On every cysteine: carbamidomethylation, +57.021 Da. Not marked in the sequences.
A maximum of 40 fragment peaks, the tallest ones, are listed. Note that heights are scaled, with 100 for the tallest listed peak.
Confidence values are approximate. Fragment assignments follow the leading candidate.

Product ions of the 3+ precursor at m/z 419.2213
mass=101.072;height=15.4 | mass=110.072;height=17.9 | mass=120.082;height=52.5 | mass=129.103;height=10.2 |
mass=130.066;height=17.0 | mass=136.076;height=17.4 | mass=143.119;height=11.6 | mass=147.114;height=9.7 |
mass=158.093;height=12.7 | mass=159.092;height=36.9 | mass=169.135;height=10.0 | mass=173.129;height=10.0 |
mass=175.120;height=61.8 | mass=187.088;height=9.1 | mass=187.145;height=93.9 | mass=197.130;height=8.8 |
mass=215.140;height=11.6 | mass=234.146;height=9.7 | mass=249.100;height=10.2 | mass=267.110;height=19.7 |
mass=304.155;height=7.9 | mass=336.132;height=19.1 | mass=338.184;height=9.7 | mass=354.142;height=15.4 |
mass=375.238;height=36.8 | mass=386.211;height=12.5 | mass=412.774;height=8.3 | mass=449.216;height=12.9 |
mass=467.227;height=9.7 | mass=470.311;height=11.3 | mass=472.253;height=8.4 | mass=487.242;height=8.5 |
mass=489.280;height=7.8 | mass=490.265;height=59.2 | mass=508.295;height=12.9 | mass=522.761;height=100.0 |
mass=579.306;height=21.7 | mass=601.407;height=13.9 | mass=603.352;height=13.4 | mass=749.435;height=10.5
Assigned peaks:
| m/z | ion |
|---|---|
| 110.07 | imm. H |
| 158.09 | y1-17 |
| 159.09 | imm. W |
| 175.12 | y1 |
| 249.10 | b2-18 |
| 267.11 | b2 |
| 336.13 | b3-18 |
| 338.18 | internal-HSL |
| 354.14 | b3 |
| 375.24 | y3 |
| 386.21 | y6-18^2 |
| 449.22 | b4-18 |
| 467.23 | b4 |
| 472.25 | y4-18 |
| 490.27 | y4 |
| 603.35 | y5 |
Assignment: EHSLWIDSLR
Assignment confidence: 99%
PTMs: none
Formula: C56H86N16O17
Precursor mass error: +5.1 ppm
Share of listed intensity explained: 42%
Cleavages seen: 7 of 9
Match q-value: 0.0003
From protein: Phospholipase (PLD1, A0A1D8PF62)
Protein positions: 607-616
Taxon: Candida albicans
Order taken from the database: E1-H2, S8-L9

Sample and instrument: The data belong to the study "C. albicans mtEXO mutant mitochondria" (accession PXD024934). The sample was obtained from Candida albicans. Conditions of this sample: material: isolated mitochondria; extract: FASP trypsin digest. Proteins were digested with trypsin. Which instrument and fragmentation? LTQ Orbitrap Elite and HCD.